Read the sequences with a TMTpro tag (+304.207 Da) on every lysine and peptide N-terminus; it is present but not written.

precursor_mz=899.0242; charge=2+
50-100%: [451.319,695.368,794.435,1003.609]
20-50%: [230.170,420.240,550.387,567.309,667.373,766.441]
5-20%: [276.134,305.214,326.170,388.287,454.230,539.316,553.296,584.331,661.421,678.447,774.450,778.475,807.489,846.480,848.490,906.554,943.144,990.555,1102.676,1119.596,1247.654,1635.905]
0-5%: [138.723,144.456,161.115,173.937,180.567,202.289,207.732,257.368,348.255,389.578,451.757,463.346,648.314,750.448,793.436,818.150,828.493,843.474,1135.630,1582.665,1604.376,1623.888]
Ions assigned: 451.319 -> y1; 550.387 -> y2; 678.447 -> y3; 807.489 -> y4; 906.554 -> y5; 1003.609 -> y6; 1102.676 -> y7; 420.240 -> b1; 567.309 -> b2; 695.368 -> b3; 794.435 -> b4; 990.555 -> b6; 1119.596 -> b7; 1247.654 -> b8; 661.421 -> y3-NH3; 539.316 -> a2; 667.373 -> a3; 766.441 -> a4; 276.134 -> int. FQ; 326.170 -> int. PVE; 454.230 -> int. PVEQ; 553.296 -> int. PVEQV; 305.214 -> cleaved tag
Best candidate: DFQVPVEQVK 0.99
Modified residues: only the fixed ones | Theoretical neutral mass: 1796.0329 Da | Precursor mass error: +0.5 ppm | Share of listed intensity explained: 78% | Measured neutral mass: 1796.034 Da

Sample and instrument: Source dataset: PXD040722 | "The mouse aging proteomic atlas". The sample originates from Mus musculus. Experimental condition: strain: C57BL/6J; genotype: wild type; mixed in run: ages 6, 15, 24 and 30 months. enzyme=trypsin. Instrument = Orbitrap Fusion Lumos.